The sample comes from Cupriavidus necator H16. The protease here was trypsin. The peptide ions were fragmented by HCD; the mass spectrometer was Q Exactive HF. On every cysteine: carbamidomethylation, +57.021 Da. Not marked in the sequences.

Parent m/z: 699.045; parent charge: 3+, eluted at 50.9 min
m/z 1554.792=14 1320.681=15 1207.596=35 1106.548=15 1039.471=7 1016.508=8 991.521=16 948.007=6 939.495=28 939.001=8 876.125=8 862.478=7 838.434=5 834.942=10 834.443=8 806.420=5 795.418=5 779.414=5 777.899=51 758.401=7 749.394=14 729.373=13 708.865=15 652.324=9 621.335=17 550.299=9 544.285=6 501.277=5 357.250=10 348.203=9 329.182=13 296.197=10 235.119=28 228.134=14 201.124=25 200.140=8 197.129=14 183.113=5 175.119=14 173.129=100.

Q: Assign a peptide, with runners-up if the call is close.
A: TVQVIPHITN(+0.98)EIQAFVER (prob. 99%)

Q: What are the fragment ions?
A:
173.129  a2
175.119  y1
183.113  b2-H2O
200.140  int. VQ-CO
201.124  b2
228.134  int. VQ
235.119  int. PH
329.182  b3
348.203  int. IPH
550.299  y4
621.335  y5
652.324  y11-NH3²⁺
729.373  y12²⁺
749.394  y6
777.899  y13²⁺
834.443  y14²⁺
834.942  y14²⁺ 13C
838.434  b15-NH3²⁺
862.478  y7
939.001  y16-H2O²⁺
939.495  y16-NH3²⁺
948.007  y16²⁺
991.521  y8
1106.548  y9
1207.596  y10
1320.681  y11
1554.792  y13

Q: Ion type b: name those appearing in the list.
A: b2 and b3.

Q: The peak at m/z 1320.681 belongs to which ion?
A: m/z 1320.681 is identified as y11, representing the last 11 residues (ITNEIQAFVER), charge 1+.

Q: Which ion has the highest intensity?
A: At m/z 173.129: a2, corresponding to the first 2 residues (TV), charge 1+, minus CO.